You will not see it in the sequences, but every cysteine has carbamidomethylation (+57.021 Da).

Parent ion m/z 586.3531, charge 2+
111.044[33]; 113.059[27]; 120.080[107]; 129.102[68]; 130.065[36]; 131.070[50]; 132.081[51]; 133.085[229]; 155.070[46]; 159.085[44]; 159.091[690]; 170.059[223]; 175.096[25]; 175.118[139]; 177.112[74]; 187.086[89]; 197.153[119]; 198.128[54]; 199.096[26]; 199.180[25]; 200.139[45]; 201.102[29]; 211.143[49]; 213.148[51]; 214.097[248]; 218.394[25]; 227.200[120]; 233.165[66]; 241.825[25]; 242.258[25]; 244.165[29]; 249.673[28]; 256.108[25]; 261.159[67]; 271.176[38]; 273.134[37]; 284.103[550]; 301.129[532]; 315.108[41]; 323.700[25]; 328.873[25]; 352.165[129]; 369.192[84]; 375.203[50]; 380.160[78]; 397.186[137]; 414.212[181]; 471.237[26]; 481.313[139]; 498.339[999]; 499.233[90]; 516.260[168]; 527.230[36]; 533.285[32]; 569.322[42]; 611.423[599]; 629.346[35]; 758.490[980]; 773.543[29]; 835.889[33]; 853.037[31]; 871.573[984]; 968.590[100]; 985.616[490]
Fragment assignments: 175.118 -> y1, 498.339 -> y4, 249.673 -> y4^2, 611.423 -> y5, 758.490 -> y6, 871.573 -> y7, 985.616 -> y8, 301.129 -> b2, 414.212 -> b3, 271.176 -> y2-17, 481.313 -> y4-17, 968.590 -> y8-17, 284.103 -> b2-17, 397.186 -> b3-17, 273.134 -> a2, 211.143 -> internal-IP, 233.165 -> internal-LF-28, 261.159 -> internal-LF, 375.203 -> internal-NLF, 120.080 -> F immonium, 159.091 -> W immonium
Assignment: WNLFIPLLR [99%]
Modifications: none; Theoretical neutral mass: 1170.6913 Da; Precursor mass error: +0.3 ppm; Backbone bonds with an ion: 6 of 8; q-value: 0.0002; Protein: THO complex subunit 2 (tho2, E2QCS8); Residues: 284-292; Observed mass: 1170.692 Da; Order not fixed by the main ion series: P6-L8

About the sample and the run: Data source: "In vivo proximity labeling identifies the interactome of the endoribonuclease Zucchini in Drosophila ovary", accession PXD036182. The sample originates from Drosophila melanogaster. Conditions of this sample: material: ovary; extract: streptavidin-enriched biotinylated peptides. Protein digestion was performed with trypsin. Tandem mass spectra were obtained on Orbitrap Eclipse by means of HCD fragmentation.